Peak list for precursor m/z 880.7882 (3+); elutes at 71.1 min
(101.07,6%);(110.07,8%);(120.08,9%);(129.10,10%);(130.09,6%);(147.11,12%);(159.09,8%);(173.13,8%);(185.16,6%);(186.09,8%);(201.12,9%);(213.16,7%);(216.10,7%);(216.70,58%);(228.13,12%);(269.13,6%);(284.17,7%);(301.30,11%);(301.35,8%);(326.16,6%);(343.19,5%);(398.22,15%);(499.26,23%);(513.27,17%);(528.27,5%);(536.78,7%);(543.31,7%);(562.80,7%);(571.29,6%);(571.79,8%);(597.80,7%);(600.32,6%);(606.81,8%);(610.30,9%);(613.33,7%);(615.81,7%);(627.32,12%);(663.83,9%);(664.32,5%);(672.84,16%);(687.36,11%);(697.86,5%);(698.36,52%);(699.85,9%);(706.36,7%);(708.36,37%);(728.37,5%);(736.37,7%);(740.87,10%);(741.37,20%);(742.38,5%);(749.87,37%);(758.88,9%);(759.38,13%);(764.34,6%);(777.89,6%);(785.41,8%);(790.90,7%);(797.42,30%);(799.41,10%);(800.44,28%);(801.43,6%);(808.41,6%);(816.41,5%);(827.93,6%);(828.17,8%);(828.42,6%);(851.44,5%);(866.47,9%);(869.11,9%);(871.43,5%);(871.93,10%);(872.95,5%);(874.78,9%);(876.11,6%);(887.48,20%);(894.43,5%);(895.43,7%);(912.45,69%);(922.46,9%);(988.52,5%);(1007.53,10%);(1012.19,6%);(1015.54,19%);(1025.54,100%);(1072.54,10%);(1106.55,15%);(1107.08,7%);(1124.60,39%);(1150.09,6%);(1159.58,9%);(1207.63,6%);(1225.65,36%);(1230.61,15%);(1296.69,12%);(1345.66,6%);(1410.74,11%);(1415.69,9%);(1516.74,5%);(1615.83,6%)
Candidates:
- WRSLGSLSQGSANATVLDVAQTGGHK - 0.99
PTMs: none
Precursor mass error: +0.5 ppm
Matched intensity: 74%
Bonds covered: 22 of 25
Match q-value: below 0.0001
Taxon: Mus musculus
Measured neutral mass: 2639.343 Da
Ions assigned:
mz,ion
101.07,immonium Q
110.07,immonium H
129.10,y1-H2O
130.09,y1-NH3
147.11,y1
159.09,immonium W
173.13,internal SL-CO
185.16,internal VL-CO
186.09,internal QG
201.12,internal SL
213.16,internal VL
216.10,internal SQ
284.17,y2
326.16,b2-NH3
343.19,b2
398.22,y4
499.26,y5
513.27,y10^2
528.27,b10-NH3^2
536.78,b10^2
543.31,b4
562.80,y11^2
571.29,b11-H2O^2
571.79,b11-NH3^2
600.32,b5
606.81,b12-H2O^2
610.30,y6-NH3
613.33,y12^2
615.81,b12^2
627.32,y6
663.83,b13-H2O^2
664.32,b13-NH3^2
672.84,b13^2
687.36,b6
698.36,y7
699.85,b14-NH3^2
708.36,b14^2
749.87,b15-H2O^2
758.88,b15^2
759.38,b15^2 M+1
797.42,y8
799.41,b16-H2O^2
800.44,b7
808.41,b16^2
874.78,p-H2O^3
887.48,b8
894.43,y9-H2O
895.43,y9-NH3
912.45,y9
922.46,b18^2
1007.53,b20^2
1015.54,b9
1025.54,y10
1072.54,b10
1124.60,y11
1159.58,b11
1207.63,y12-H2O
1225.65,y12
1230.61,b12
1296.69,y13
1410.74,y14
1415.69,b14
1516.74,b15
1615.83,b16

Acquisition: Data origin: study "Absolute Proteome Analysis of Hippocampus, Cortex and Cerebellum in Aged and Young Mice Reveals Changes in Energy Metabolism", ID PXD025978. This sample is of Mus musculus origin. Protease for the digest: trypsin. These are HCD spectra acquired on Q Exactive HF.